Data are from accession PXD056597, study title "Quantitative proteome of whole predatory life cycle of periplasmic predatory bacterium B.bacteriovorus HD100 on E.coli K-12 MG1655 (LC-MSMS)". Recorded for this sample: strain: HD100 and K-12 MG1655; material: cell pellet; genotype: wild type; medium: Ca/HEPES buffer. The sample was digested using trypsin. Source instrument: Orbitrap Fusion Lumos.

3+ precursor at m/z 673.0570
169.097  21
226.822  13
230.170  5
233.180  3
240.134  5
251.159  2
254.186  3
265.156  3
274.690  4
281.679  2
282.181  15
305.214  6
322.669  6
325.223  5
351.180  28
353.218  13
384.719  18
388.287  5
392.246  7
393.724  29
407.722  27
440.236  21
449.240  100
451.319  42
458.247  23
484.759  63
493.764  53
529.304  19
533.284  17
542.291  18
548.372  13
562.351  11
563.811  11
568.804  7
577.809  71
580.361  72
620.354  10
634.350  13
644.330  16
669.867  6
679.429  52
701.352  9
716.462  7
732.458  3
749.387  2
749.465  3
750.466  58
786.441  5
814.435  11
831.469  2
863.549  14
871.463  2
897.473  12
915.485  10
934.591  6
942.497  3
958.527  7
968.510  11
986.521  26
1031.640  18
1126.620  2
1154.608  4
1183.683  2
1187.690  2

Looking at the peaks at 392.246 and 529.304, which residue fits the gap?
The gap comes to 137.058. The residue that fits is histidine (H), residue mass 137.059.

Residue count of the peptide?
It contains 14 residues.

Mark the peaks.
y1+ at 451.319; y2+ at 580.361; y3+ at 679.429; y4+ at 750.466; y5+ at 863.549; y6+ at 934.591; y7+ at 1031.640; b1+ at 392.246; b2+ at 529.304; b2++ at 265.156; b3+ at 644.330; b3++ at 322.669; b4+ at 701.352; b4++ at 351.180; b5+ at 814.435; b5++ at 407.722; b6+ at 915.485; b6++ at 458.247; b7+ at 986.521; b7++ at 493.764; b8++ at 542.291; b9+ at 1154.608; b9++ at 577.809; b10++ at 634.350; b11++ at 669.867; y2-H2O+ at 562.351; y2-H2O++ at 281.679; y4-H2O+ at 732.458; b6-H2O+ at 897.473; b6-H2O++ at 449.240; b7-H2O+ at 968.510; b7-H2O++ at 484.759; b8-H2O++ at 533.284; b9-H2O++ at 568.804; a5+ at 786.441; a7+ at 958.527; a9+ at 1126.620; internal-AP at 169.097; internal-APA at 240.134; internal-PAI at 282.181; internal-APAI at 353.218; whole tag at 305.214

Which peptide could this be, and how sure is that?
* (tmtpro)-SHDGLTAPAIAVEK(tmtpro) 99%

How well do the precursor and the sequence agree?
m/z (calc) = 673.0573; error = -0.5 ppm.